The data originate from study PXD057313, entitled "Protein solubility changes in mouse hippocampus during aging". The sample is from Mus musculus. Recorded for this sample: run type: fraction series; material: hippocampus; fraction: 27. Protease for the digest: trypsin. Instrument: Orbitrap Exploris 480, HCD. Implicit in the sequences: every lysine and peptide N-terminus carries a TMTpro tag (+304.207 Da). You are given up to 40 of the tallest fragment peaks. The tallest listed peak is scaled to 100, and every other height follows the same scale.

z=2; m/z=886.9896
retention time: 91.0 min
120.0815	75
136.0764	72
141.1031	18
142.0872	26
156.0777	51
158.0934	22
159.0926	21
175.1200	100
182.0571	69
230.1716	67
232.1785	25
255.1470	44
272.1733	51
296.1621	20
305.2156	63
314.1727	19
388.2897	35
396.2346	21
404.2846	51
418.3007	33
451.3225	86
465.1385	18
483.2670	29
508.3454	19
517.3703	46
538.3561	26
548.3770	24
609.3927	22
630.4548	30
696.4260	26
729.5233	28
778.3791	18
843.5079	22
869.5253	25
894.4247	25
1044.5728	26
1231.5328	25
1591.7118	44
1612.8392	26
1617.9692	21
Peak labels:
| m/z | ion |
|---|---|
| 305.2156 | cleaved tag |
| 451.3225 | y1 |
| 538.3561 | y2 |
| 894.4247 | b5 |
Match: EEAEMILDSK
Confidence: 65%
Alternatives: nothing close
Observed mass: 1771.965 Da